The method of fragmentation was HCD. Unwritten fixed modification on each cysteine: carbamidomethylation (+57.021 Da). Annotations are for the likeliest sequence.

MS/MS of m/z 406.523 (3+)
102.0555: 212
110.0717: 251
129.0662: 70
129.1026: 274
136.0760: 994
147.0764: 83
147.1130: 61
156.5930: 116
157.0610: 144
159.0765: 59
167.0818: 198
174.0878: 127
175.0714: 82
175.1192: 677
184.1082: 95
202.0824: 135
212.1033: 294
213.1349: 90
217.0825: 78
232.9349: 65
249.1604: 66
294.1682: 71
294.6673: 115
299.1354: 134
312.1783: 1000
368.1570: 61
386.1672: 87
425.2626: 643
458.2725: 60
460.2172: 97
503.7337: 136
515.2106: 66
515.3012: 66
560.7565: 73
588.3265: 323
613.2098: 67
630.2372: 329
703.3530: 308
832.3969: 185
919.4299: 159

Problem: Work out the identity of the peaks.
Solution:
  175.12 y1+ +R
  312.18 y2+ +H
  156.59 y2++
  425.26 y3+ +I
  213.13 y3++
  588.33 y4+ +Y
  294.67 y4++
  703.35 y5+ +D
  832.40 y6+ +E
  919.43 y7+ +S
  460.22 y7++
  503.73 y8++ +S
  560.76 y9++ +N
  212.10 b2+ +PN
  299.14 b3+ +S
  386.17 b4+ +S
  515.21 b5+ +E
  630.24 b6+ +D
  294.17 y2-H2O+
  368.16 b4-H2O+
  613.21 b6-NH3+
  184.11 a2+
  147.08 int(SS-CO)
  157.06 int(SS-H2O)
  174.09 int(NS-CO)
  175.07 int(SS)
  202.08 int(NS)
  217.08 int(SE)
  102.06 imm E
  110.07 imm H
  136.08 imm Y

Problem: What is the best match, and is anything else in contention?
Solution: PNSSEDYIHR (confident)

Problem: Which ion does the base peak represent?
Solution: The peak at m/z 312.1783 is assigned to y2+, which represents the last 2 residues (HR), charge 1+.

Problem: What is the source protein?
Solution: Probable ATP-dependent RNA helicase DDX5 (DDX5, P17844), residues 419 to 428.

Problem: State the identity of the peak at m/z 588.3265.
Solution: For m/z 588.3265, the assignment is y4+: the last 4 residues (YIHR), charge 1+.